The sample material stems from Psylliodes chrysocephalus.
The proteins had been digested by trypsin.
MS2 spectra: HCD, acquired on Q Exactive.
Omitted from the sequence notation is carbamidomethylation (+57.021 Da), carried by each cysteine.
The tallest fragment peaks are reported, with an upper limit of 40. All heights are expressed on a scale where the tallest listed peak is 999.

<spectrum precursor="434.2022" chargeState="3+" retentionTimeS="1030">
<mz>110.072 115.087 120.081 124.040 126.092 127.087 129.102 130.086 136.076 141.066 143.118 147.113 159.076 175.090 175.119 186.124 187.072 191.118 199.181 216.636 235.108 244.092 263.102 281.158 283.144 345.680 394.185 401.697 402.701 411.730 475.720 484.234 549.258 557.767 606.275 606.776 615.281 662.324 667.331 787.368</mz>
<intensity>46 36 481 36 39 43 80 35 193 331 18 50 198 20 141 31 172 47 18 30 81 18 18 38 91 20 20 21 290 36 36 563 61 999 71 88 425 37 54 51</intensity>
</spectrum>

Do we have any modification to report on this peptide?
No, nothing to report.

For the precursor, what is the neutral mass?
By the relation M = (m/z − 1.00728) × 3, M is 1299.585 Da.

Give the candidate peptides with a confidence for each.
ADFYNEETRR
Match confidence: 99%
Competing matches: none close

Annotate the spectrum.
120.081 [imm. F], 136.076 [imm. Y], 159.076 [a2+], 175.119 [y1+], 187.072 [b2+], 216.636 [y3++], 235.108 [int DF-CO], 244.092 [int NE], 263.102 [int DF], 281.158 [y4++], 345.680 [y5++], 394.185 [y6-NH3++], 402.701 [y6++], 475.720 [y7-NH3++], 484.234 [y7++], 549.258 [y8-NH3++], 557.767 [y8++], 606.275 [y9-H2O++], 606.776 [y9-H2O++ isotope], 615.281 [y9++], 787.368 [y6-NH3+]

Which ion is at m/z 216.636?
That peak, m/z 216.636, is y3++: the last 3 residues (TRR), charge 2+.

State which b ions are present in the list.
b2.

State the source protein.
Uncharacterized protein (PSYICH_LOCUS665, A0A9P0CKB1), residues 184 to 193.

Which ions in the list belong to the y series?
y1, y3, y4, y5, y6, y7, y8 and y9.